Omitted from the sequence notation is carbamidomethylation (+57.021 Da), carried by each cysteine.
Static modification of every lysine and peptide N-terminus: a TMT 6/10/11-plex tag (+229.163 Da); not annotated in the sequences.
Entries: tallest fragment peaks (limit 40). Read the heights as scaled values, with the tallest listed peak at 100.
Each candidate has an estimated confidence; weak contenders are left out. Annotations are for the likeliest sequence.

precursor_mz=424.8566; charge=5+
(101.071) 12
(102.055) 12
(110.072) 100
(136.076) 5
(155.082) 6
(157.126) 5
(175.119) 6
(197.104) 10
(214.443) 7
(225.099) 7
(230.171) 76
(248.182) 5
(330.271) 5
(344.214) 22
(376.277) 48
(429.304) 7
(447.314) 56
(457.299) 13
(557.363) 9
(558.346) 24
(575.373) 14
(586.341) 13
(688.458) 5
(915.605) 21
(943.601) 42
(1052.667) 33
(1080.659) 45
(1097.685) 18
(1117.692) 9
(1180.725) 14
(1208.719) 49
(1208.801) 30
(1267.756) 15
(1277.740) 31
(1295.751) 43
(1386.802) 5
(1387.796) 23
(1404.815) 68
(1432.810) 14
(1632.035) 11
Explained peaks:
376.277: y1 +K
447.314: y2 +A
575.373: y3 +Q
688.458: y4 +L
344.214: b1 +N
457.299: b2 +L
586.341: b3 +E
943.601: b4 +K
1080.659: b5 +H
1208.719: b6 +Q
1295.751: b7 +S
1432.810: b8 +H
557.363: y3-H2O
1277.740: b7-H2O
429.304: a2
558.346: a3
915.605: a4
1052.667: a5
1180.725: a6
1267.756: a7
1404.815: a8
197.104: internal-SH-CO
225.099: internal-SH
101.071: immonium Q
102.055: immonium E
110.072: immonium H
230.171: intact tag
Leading candidate: NLEKHQSHLQAK [0.99]
Precursor mass error: -0.2 ppm | From protein: Small ribosomal subunit protein uS9m (MRPS9, P82933) | Taxon: Homo sapiens | Termini: one end was not made by the enzyme

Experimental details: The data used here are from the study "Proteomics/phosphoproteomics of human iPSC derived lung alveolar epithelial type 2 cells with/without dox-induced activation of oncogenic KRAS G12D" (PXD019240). Sample from Homo sapiens. Digestion was done with trypsin. Spectra from Q Exactive HF-X. Fragment m/z values are singly charged equivalents where a charge could be assigned, and as recorded otherwise.